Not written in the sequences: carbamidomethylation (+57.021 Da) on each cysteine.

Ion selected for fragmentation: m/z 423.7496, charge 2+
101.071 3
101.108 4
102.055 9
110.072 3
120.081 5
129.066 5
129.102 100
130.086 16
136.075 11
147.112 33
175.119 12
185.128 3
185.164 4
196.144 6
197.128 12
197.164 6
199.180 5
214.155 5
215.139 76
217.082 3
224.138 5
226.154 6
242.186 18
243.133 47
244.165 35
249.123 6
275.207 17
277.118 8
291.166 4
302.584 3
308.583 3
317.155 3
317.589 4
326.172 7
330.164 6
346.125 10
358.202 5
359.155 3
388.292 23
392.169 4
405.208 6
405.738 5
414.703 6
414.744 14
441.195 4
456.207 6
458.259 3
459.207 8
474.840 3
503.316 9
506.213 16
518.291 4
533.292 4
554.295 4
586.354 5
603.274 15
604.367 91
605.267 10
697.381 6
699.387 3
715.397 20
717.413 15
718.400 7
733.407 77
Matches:
- IETDLKK (99%)
Modified residues: none | Monoisotopic mass: 845.4858 Da | Order not shown by the fragments: none
Marked peaks:
101.071 3 ?
101.108 4 Imm-K
102.055 9 Imm-E
110.072 3 ?
120.081 5 ?
129.066 5 ?
129.102 100 y1-H2O
130.086 16 y1-NH3
136.075 11 ?
147.112 33 y1
175.119 12 ?
185.128 3 ?
185.164 4 ?
196.144 6 ?
197.128 12 ?
197.164 6 ?
199.180 5 ?
214.155 5 ?
215.139 76 a2
217.082 3 TD internal
224.138 5 ?
226.154 6 ?
242.186 18 LK internal
243.133 47 b2
244.165 35 ?
249.123 6 ?
275.207 17 y2
277.118 8 ?
291.166 4 ?
302.584 3 ?
308.583 3 ?
317.155 3 ?
317.589 4 ?
326.172 7 b3-H2O
330.164 6 TDL internal
346.125 10 ETD internal
358.202 5 y6-H2O 2+
359.155 3 ?
388.292 23 y3
392.169 4 ?
405.208 6 ?
405.738 5 ?
414.703 6 ?
414.744 14 p-H2O 2+
441.195 4 b4-H2O
456.207 6 ?
458.259 3 TDLK internal
459.207 8 b4
474.840 3 ?
503.316 9 y4
506.213 16 ?
518.291 4 ?
533.292 4 ?
554.295 4 ?
586.354 5 y5-H2O
603.274 15 ?
604.367 91 y5
605.267 10 ?
697.381 6 ?
699.387 3 ?
715.397 20 y6-H2O
717.413 15 ?
718.400 7 ?
733.407 77 y6

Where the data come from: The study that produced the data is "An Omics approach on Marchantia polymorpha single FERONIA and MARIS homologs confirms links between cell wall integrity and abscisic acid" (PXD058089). Species sampled: Marchantia polymorpha. Conditions of this sample: run type: fraction series; material: thallus with rhizoids; pooled conditions: Tak-1, Tak-2, Mpfer-1, Mpmri-1; extract: strong cation exchange fractionation; fraction: SCX fraction 7. The sample was digested using trypsin. Peptides were fragmented with HCD and the spectra were recorded on Q Exactive Plus.